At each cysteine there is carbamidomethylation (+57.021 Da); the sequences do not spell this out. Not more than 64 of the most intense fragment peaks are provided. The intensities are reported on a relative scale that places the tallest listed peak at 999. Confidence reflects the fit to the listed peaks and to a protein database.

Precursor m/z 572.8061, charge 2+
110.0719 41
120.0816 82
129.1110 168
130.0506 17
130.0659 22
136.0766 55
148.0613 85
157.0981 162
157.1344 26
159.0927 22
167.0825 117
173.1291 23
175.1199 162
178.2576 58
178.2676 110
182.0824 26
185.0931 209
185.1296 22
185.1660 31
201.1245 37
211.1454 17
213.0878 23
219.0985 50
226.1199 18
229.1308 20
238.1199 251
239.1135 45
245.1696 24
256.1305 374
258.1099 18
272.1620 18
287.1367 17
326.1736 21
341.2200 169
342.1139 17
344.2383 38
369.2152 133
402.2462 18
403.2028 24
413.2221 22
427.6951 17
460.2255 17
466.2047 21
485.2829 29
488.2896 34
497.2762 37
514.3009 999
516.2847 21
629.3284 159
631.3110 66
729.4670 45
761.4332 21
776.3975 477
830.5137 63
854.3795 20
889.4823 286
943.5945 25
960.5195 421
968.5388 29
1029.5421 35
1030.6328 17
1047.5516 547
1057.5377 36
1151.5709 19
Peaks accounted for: 175.1199: y1, 514.3009: y4, 629.3284: y5, 776.3975: y6, 889.4823: y7, 960.5195: y8, 1047.5516: y9, 185.0931: b2, 256.1305: b3, 369.2152: b4, 516.2847: b5, 631.3110: b6, 287.1367: y2-NH3, 497.2762: y4-NH3, 1029.5421: y9-H2O, 167.0825: b2-H2O, 238.1199: b3-H2O, 157.0981: a2, 341.2200: a4, 488.2896: a5, 157.1344: internal AL-CO, 185.1296: internal AL, 211.1454: internal PL, 213.0878: internal DP, 272.1620: internal SAL, 326.1736: internal DPL, 120.0816: immonium F
Ranking:
1) PSALFDPLER 99%
Modifications: none; Intensity explained: 78%; Cleavages seen: 7 of 9; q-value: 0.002; Species: Rhizobium etli; Precursor neutral mass: 1143.598 Da

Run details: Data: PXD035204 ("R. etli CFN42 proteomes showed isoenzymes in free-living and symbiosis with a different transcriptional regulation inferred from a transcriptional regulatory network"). Sample origin: Rhizobium etli CFN 42. Protein cleavage by trypsin. The peptide ions were fragmented by HCD; the mass spectrometer was LTQ.